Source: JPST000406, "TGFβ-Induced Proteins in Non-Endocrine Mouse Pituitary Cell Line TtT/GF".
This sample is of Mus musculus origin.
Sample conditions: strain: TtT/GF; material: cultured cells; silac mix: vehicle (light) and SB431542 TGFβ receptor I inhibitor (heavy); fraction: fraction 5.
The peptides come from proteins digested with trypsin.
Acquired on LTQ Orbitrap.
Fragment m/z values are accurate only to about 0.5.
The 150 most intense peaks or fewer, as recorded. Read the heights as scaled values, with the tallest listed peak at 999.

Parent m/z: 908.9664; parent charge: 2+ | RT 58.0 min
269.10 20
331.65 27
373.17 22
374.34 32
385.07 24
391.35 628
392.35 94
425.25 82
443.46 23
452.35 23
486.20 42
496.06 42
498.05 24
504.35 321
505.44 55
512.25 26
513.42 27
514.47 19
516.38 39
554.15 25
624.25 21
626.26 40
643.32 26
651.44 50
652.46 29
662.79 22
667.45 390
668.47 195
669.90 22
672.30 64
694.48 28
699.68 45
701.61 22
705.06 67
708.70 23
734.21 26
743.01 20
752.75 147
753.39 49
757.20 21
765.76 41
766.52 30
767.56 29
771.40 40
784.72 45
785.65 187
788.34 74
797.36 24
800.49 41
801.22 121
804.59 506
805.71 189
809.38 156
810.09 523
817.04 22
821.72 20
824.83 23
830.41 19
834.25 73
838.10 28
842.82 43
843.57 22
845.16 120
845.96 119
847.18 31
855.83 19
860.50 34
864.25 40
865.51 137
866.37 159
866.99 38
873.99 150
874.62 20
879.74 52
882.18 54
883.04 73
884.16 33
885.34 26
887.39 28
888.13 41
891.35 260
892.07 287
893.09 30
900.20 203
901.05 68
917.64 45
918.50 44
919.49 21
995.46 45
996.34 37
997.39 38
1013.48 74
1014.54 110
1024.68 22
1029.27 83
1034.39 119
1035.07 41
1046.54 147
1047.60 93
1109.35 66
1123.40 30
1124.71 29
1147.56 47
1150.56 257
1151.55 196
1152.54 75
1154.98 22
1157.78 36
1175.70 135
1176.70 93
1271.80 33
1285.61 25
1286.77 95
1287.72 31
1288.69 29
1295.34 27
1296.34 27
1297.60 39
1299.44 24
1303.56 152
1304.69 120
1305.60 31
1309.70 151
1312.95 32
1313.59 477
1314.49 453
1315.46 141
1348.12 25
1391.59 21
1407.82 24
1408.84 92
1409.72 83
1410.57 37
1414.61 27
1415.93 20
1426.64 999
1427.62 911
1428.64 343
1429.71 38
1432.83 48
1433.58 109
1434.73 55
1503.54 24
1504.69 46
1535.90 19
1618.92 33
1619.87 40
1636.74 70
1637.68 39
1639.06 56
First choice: AGGGAAEQEELHYIPIR(+6)
Certainty: near certain
Next best: none
Chemical formula: C73[13C]6H123N23O26
Calculated mass: 1815.9211 Da
Share of listed intensity explained: 52%
Backbone bonds with an ion: 12 of 16
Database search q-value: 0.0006
Source protein: Serine/threonine-protein kinase Nek9 (Nek9, Q8K1R7)
Location: 40-56
Precursor neutral mass: 1815.918 Da
Order not shown by the fragments: A1-G2, G3-A5, P15-I16
Interpreted peaks:
391.35 y(3)
504.35 y(4)
667.45 y(5)
804.59 y(6)
917.64 y(7)
1046.54 y(8)
1175.70 y(9)
1303.56 y(10)
1432.83 y(11)
752.75 y(12)++
845.16 y(15)++
385.07 b(6)
771.40 b(9)
1013.48 b(11)
1150.56 b(12)
1313.59 b(13)
1426.64 b(14)
1636.74 b(16)
1286.77 y(10)-NH3
624.25 b(8)-H2O
995.46 b(11)-H2O
1408.84 b(14)-H2O
392.35 y(3) M+1
505.44 y(4) M+1
668.47 y(5) M+1
805.71 y(6) M+1
1047.60 y(8) M+1
1151.55 b(12) M+1
1176.70 y(9) M+1
1287.72 y(10)-NH3 M+1
1304.69 y(10) M+1
1314.49 b(13) M+1
1427.62 b(14) M+1
1637.68 b(16) M+1